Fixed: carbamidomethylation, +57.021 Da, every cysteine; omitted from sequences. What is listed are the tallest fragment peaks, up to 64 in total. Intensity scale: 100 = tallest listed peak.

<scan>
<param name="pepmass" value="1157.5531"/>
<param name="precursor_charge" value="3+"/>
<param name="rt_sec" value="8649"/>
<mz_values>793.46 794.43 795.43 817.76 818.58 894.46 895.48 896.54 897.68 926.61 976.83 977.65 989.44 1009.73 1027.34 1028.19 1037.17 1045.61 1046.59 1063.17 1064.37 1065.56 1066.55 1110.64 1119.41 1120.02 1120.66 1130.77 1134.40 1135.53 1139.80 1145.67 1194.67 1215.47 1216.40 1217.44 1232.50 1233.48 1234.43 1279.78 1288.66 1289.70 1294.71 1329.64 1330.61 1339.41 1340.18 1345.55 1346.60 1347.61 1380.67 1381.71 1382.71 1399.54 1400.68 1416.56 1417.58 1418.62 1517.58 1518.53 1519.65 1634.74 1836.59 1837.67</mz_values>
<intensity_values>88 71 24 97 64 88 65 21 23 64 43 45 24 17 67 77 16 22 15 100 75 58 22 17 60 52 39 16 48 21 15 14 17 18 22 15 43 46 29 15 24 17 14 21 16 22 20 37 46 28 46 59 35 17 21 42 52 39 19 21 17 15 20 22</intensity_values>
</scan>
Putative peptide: FDFQGTCN[Deamidated]YVLATTGCPGVSTQ[Deamidated]GLTPFTVTTK
Est. probability: 45%
Alternative assignments: FDFQ[Deamidated]GTCNYVLATTGCPGVSTQ[Deamidated]GLTPFTVTTK 35%
Ions assigned, assuming the first:
y7	793.46
y16^2	817.76
y8	894.46
y18^2	926.61
y19^2	976.83
y20^2	1027.34
b19^2	1045.61
y21^2	1063.17
y22-H2O^2	1110.64
y22^2	1119.41
b9	1134.40
b9 isotope	1135.53
b21^2	1139.80
b10-H2O	1215.47
b10-NH3	1216.40
b10-NH3 isotope	1217.44
b23^2	1232.50
b10	1233.48
b10 isotope	1234.43
y12	1294.71
b11	1346.60
b11 isotope	1347.61
y13	1381.71
y13 isotope	1382.71
b12-H2O	1399.54
b12	1417.58
b12 isotope	1418.62
b13	1518.53
b13 isotope	1519.65
y16	1634.74
b16	1836.59
b16 isotope	1837.67

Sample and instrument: The sample derives from Homo sapiens. Peptides were produced with trypsin as the protease. Fragmentation | CID. Fragment m/z values are accurate only to about 0.5.